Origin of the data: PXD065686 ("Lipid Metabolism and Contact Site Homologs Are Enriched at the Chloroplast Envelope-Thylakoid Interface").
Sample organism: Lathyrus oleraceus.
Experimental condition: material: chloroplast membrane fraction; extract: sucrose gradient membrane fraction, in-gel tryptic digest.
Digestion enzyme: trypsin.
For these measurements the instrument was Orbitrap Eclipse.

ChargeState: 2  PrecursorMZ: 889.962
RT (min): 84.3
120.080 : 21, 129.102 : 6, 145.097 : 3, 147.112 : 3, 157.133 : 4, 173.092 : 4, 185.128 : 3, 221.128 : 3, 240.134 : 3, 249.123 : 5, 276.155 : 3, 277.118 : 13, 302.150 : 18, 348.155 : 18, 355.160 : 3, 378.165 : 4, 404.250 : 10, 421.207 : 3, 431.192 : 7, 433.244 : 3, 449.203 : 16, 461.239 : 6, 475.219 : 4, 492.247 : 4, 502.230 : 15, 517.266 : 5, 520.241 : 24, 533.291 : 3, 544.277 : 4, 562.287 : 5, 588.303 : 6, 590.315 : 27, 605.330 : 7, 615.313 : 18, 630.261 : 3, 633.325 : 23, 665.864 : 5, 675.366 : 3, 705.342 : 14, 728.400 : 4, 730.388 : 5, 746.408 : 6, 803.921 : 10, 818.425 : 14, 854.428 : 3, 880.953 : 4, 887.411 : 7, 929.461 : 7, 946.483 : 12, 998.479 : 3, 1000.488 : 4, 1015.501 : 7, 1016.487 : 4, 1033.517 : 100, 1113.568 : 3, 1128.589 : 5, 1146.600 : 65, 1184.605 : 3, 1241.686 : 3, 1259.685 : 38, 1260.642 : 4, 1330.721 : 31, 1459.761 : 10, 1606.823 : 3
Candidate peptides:
#1 ATFEALISQLDGEKEK 99%
Modified residues: none | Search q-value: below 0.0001 | Organism: Pisum sativum | Neutral mass: 1777.909 Da | Residues whose order the peaks leave open: A1-T2
Fragment assignments: 1033.517 y9, 1146.600 y10, 1259.685 y11, 1330.721 y12, 590.315 y5, 520.241 b5, 633.325 b6, 120.080 Imm-F, 615.313 b6-18, 302.150 b3-18, 348.155 int(FEA), 449.203 b4, 502.230 b5-18, 818.425 y7, 705.342 y6, 277.118 int(FE), 946.483 y8, 803.921 y14^2, 1459.761 y13, 404.250 y3, 605.330 a6, 929.461 y8-17, 1015.501 y9-18, 431.192 b4-18, 129.102 y1-18, 461.239 int(FEAL), 746.408 b7, 249.123 int(TF), 665.864 y12^2, 730.388 y13^2, 1128.589 y10-18, 517.266 y9^2, 880.953 precursor-18^2, 378.165 int(TFE), 728.400 b7-18, 492.247 a5, 173.092 b2, 1016.487 y9-17, 157.133 int(AL-28), 221.128 int(TF-28), 421.207 a4, 276.155 y2, 533.291 y4, 145.097 a2, 1606.823 y14, 185.128 int(AL), 147.112 y1